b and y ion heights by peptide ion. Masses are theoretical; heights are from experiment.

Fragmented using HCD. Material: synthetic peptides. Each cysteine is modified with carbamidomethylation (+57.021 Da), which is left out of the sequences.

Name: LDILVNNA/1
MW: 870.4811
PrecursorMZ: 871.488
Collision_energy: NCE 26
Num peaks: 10
204.098 8 y2
229.118 6 b2
318.141 16 y3
342.202 100 b3
417.209 16 y4
455.286 57 b4
530.293 5 y5
554.355 36 b5
668.398 10 b6
782.441 6 b7

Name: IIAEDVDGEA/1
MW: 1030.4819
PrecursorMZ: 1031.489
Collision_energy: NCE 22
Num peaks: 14
227.175 4 b2
298.213 3 b3
391.146 2 y4
427.255 6 b4
490.214 6 y5
542.282 21 b5
605.241 10 y6
641.350 45 b6
734.284 13 y7
756.377 44 b7
805.321 24 y8
813.399 21 b8
918.405 1 y9
942.441 100 b9

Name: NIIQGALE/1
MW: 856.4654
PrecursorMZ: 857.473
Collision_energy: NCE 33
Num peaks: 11
148.060 3 y1
228.134 100 b2
261.145 11 y2
341.218 45 b3
389.203 3 y4
469.277 12 b4
517.262 16 y5
526.298 14 b5
597.336 20 b6
630.346 5 y6
710.420 2 b7

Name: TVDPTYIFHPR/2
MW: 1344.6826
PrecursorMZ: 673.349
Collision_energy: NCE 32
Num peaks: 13
175.119 49 y1
201.123 31 b2
272.172 30 y2
316.150 24 b3
409.231 16 y3
515.777 49 y8^2+
556.299 34 y4
573.291 16 y9^2+
669.383 36 y5
832.446 40 y6
933.494 24 y7
1030.547 100 y8
1145.574 57 y9

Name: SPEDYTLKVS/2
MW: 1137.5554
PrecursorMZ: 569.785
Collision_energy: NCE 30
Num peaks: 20
106.050 10 y1
185.092 63 b2
205.118 51 y2
314.135 29 b3
333.213 41 y3
429.162 36 b4
446.297 14 y4
467.729 10 b8^2+
517.264 50 b9^2+
526.269 100 y9^2+
547.345 19 y5
592.225 17 b5
693.273 20 b6
710.408 23 y6
806.357 33 b7
825.435 29 y7
934.452 19 b8
954.478 32 y8
1033.520 5 b9
1051.531 4 y9

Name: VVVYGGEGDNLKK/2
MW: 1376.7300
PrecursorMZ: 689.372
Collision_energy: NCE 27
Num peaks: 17
147.113 4 y1
199.144 88 b2
275.208 4 y2
298.213 52 b3
459.238 4 y9^2+
461.276 6 b4
502.335 8 y4
540.770 45 y10^2+
590.304 100 y11^2+
639.838 17 y12^2+
674.383 10 y6
803.426 6 y7
860.447 22 y8
917.469 94 y9
1080.532 91 y10
1103.537 5 b11
1179.600 54 y11

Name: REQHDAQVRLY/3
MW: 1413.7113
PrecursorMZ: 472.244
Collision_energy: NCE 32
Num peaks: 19
182.081 6 y1
276.138 29 b4^2+
286.151 11 b2
295.165 3 y2
333.651 100 b5^2+
369.170 20 b6^2+
414.210 51 b3
433.199 12 b7^2+
451.266 10 y3
482.733 2 b8^2+
501.262 5 y8^2+
550.335 25 y4
551.268 10 b4
560.784 4 b9^2+
666.295 5 b5
678.393 29 y5
737.333 5 b6
749.430 41 y6
864.457 27 y7

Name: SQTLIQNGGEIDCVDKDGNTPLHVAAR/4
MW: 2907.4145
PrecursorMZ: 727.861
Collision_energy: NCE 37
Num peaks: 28
175.119 36 y1
216.098 87 b2
246.156 10 y2
277.164 20 y5^2+
317.146 51 b3
317.193 42 y3
382.232 18 y7^2+
416.262 40 y4
430.230 18 b4
518.288 5 y10^2+
553.320 45 y5
639.849 18 y12^2+
666.405 20 y6
697.363 9 y13^2+
746.897 5 y14^2+
763.457 100 y7
826.912 25 y15^2+
864.505 16 y8
884.426 29 y16^2+
940.968 6 y17^2+
978.548 9 y9
1034.000 7 y19^2+
1035.569 44 y10
1062.511 23 y20^2+
1119.532 26 y21^2+
1150.596 34 y11
1278.691 14 y12
1393.718 18 y13

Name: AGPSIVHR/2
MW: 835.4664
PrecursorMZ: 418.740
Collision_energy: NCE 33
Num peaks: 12
129.066 6 b2
175.119 35 y1
262.669 1 y4^2+
306.185 4 y5^2+
312.178 22 y2
354.711 47 y6^2+
383.222 19 y7^2+
411.246 56 y3
524.330 44 y4
611.362 100 y5
708.415 16 y6
765.437 7 y7

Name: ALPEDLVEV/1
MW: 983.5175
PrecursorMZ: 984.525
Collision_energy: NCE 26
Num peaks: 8
247.129 3 y2
282.181 2 b3
411.224 3 b4
526.251 24 b5
639.335 70 b6
738.403 70 b7
800.404 100 y7
867.446 28 b8

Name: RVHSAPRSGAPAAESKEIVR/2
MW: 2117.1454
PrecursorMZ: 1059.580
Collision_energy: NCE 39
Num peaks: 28
175.119 89 y1
256.177 9 b2
274.187 11 y2
387.271 47 y3
393.236 13 b3
480.268 9 b4
516.314 9 y4
551.305 13 b5
644.409 7 y5
694.363 18 b14^2+
731.441 51 y6
737.879 4 b15^2+
784.431 11 y15^2+
801.927 29 b16^2+
804.459 4 b7
863.466 7 y17^2+
866.448 40 b17^2+
922.990 11 b18^2+
931.521 7 y8
931.995 18 y18^2+
972.524 22 b19^2+
981.529 100 y19^2+
1019.549 7 b10
1099.611 22 y10
1170.648 16 y11
1227.669 16 y12
1314.701 22 y13
1387.719 4 b14

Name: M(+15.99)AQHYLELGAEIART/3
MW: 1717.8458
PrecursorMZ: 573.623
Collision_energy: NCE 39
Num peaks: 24
120.066 4 y1
219.080 4 b2
242.602 2 b4^2+
276.167 10 y2
324.134 7 b5^2+
347.138 9 b3
347.204 37 y3
380.676 4 b6^2+
445.197 6 b7^2+
460.288 58 y4
484.197 27 b4
501.739 2 b8^2+
530.250 2 b9^2+
589.330 50 y5
647.261 37 b5
660.367 29 y6
717.389 100 y7
760.345 27 b6
830.473 19 y8
889.387 46 b7
959.516 8 y9
1002.471 3 b8
1059.493 4 b9
1072.600 2 y10